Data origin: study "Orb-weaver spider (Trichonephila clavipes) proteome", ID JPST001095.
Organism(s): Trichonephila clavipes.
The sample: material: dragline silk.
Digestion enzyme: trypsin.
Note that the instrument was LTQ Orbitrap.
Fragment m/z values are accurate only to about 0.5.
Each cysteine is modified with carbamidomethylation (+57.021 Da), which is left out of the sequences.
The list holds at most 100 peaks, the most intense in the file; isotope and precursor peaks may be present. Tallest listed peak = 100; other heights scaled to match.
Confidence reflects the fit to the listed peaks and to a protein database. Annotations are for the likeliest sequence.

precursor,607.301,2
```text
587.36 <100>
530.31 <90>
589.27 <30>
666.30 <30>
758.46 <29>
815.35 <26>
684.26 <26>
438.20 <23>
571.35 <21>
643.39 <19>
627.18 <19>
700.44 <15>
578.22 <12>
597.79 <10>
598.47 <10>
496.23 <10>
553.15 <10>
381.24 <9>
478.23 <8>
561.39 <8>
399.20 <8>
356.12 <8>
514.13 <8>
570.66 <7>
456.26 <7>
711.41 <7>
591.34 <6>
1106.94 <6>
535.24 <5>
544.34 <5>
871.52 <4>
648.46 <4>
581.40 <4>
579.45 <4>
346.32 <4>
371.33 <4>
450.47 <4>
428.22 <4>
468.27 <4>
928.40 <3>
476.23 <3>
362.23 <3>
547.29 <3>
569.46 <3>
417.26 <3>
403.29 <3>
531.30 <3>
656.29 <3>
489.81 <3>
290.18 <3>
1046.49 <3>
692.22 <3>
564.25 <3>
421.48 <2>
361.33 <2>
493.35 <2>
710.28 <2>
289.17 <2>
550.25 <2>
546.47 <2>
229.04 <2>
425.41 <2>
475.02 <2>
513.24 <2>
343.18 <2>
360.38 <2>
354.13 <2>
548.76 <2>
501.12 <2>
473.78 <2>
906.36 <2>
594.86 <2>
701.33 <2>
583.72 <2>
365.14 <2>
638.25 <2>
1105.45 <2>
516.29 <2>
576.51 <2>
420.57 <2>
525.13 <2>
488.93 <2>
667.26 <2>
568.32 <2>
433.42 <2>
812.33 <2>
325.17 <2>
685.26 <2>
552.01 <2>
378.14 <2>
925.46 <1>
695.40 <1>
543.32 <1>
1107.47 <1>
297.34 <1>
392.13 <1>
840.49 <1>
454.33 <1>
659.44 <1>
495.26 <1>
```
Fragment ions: 530.31 is y6, 666.30 is b9-H2O, 758.46 is y8, 684.26 is b9, 438.20 is b7-H2O, 571.35 is b8, 643.39 is y7, 598.47 is prec-H2O²⁺, 456.26 is b7, 871.52 is y9, 346.32 is y4, 428.22 is a7, 531.30 is y6 13C, 493.35 is y11²⁺, 289.17 is y3, 229.04 is b4, 513.24 is y6-NH3, 343.18 is b6, 685.26 is b9 13C
Peptide call: GGGGGGLN(+0.98)IPSGGGR
Confidence: 0.99
Other possibilities: nothing close
Modifications: deamidation on N8
Formula: C48H80N18O19
Bond coverage: 7 of 14
Source protein: Spider silk-constituting element SpiCE-NMi1 (SpiCE-NMi1, A0A8X6WI55)
Residues: 431-445
Observed mass: 1212.587 Da
Order not fixed by the main ion series: P10-S11, G13-R15